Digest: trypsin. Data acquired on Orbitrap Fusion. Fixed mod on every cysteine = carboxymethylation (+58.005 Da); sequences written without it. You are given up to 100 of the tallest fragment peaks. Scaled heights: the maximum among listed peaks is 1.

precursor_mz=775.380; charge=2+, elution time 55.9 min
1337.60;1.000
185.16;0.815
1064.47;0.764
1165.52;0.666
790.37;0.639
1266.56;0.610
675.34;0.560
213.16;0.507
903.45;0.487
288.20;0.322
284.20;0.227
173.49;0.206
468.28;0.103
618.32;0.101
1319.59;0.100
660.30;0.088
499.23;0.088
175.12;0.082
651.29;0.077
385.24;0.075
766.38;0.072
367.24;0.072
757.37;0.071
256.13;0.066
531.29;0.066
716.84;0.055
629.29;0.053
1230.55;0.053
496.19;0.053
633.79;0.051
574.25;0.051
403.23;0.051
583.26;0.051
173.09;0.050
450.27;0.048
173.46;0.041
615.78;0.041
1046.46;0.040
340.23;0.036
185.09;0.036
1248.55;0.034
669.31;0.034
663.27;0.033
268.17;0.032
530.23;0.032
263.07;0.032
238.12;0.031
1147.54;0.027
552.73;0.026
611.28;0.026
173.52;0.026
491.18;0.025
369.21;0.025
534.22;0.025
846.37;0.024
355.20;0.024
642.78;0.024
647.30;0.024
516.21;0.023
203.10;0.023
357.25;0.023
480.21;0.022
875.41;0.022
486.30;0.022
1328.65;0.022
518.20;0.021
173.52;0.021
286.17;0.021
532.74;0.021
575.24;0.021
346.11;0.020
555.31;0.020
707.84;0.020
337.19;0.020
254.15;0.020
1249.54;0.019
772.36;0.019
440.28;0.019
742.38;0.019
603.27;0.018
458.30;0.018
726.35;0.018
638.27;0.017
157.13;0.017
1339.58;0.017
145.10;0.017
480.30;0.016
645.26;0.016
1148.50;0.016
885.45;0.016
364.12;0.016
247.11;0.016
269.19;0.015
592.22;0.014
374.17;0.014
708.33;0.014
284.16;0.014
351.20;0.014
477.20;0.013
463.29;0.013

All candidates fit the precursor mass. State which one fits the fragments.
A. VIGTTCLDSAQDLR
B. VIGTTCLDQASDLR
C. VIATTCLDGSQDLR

VIATTCLDGSQDLR, listed as C.

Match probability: 99%
Explained peaks:
internal AT-28: 145.10
internal AT: 173.09
y1: 175.12
internal TT-18: 185.09
a2: 185.16
internal TT: 203.10
b2: 213.16
internal TC: 263.07
internal IAT-18: 268.17
b3: 284.20
internal IAT: 286.17
y2: 288.20
internal TTC-18: 346.11
a4: 357.25
internal TTC: 364.12
b4-18: 367.24
b4: 385.24
y3: 403.23
a5: 458.30
b5-18: 468.28
internal TTCL: 477.20
b5: 486.30
internal TCLD: 491.18
y4: 531.29
y9^2: 532.74
y10-18^2: 574.25
y10^2: 583.26
y5: 618.32
b6-18: 629.29
y11^2: 633.79
y12-18^2: 660.30
y12^2: 669.31
y6: 675.34
y13-18^2: 716.84
b7-18: 742.38
precursor-18^2: 766.38
y7-18: 772.36
y7: 790.37
b8: 875.41
y8-18: 885.45
y8: 903.45
y9-18: 1046.46
y9: 1064.47
b11: 1147.54
y10-17: 1148.50
y10: 1165.52
y11-18: 1248.55
y11-17: 1249.54
y11: 1266.56
y12-18: 1319.59
y12: 1337.60